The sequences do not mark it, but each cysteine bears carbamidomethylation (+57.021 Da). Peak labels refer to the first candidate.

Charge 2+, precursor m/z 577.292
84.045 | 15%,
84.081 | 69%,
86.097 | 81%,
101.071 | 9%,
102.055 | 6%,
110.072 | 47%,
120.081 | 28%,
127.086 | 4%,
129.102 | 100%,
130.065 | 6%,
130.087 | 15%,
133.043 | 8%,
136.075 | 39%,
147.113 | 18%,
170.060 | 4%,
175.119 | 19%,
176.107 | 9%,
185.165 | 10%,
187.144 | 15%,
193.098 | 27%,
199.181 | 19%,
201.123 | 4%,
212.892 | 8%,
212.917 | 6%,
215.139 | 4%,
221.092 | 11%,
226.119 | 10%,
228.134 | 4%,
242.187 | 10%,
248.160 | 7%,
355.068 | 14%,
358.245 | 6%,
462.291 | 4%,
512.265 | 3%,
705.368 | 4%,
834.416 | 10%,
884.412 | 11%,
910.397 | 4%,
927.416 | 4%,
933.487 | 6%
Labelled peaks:
| m/z | ion |
|---|---|
| 147.113 | y1 |
| 248.160 | y2 |
| 462.291 | y4 |
| 834.416 | y7 |
| 933.487 | y8 |
| 221.092 | b2 |
| 129.102 | y1-H2O |
| 130.087 | y1-NH3 |
| 193.098 | a2 |
| 84.045 | imm. E-H2O |
| 84.081 | imm. K-NH3 |
| 86.097 | imm. L/I |
| 102.055 | imm. E |
| 136.075 | imm. Y |
Proposed peptides:
* GYVENETLTK - high
Modified residues: none
Elemental formula: C50H80N12O19
Calculated mass: 1152.5663 Da
Source protein: NADPH--cytochrome P450 reductase (DPMN_010013, A0A9D4MY10)
Residues: 577-586
Residues the ladder does not order: G1-Y2, E4-E6, T7-L8

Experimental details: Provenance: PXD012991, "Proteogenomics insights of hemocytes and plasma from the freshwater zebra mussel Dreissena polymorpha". Material from Dreissena polymorpha was analysed. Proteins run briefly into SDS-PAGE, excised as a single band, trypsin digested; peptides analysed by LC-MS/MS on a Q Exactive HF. Proteolytic enzyme: trypsin.